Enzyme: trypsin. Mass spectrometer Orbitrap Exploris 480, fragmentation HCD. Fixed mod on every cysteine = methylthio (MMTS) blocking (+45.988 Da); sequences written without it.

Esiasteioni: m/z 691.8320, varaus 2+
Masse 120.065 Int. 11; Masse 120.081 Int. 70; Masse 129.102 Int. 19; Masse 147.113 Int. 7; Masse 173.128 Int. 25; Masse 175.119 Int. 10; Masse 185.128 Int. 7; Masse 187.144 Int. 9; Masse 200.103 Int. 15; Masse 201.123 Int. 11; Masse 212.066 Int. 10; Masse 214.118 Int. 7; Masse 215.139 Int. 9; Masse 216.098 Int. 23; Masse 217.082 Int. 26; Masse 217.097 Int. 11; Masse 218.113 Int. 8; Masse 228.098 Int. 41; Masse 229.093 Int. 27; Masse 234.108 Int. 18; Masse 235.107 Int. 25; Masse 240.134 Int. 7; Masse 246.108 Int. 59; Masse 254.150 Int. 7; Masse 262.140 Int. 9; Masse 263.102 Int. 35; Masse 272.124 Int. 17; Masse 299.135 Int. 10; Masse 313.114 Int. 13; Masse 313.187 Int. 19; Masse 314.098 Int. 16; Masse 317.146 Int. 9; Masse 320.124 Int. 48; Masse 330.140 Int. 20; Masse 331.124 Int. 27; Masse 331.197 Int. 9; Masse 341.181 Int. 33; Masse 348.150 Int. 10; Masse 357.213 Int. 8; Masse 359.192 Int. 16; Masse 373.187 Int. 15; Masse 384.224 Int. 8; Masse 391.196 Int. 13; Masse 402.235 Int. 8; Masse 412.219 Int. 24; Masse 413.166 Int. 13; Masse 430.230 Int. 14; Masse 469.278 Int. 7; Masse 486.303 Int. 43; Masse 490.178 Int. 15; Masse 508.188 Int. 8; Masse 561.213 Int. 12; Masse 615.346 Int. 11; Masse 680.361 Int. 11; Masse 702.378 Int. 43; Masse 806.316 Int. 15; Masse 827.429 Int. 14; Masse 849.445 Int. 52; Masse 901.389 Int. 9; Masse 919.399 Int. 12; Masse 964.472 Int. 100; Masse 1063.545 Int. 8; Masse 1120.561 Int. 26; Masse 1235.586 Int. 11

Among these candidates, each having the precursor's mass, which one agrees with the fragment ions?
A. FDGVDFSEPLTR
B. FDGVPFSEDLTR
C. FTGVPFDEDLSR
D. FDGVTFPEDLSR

Pick A, FDGVDFSEPLTR. The b and y ions that match come to 11 for A, 7 for B, 2 for C and 7 for D.

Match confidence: 99%
Peaks accounted for: 175.119 -> y1; 486.303 -> y4; 615.346 -> y5; 702.378 -> y6; 849.445 -> y7; 964.472 -> y8; 1063.545 -> y9; 1120.561 -> y10; 1235.586 -> y11; 263.102 -> b2; 320.124 -> b3; 469.278 -> y4-NH3; 235.107 -> a2; 272.124 -> int(DGV); 120.081 -> imm. F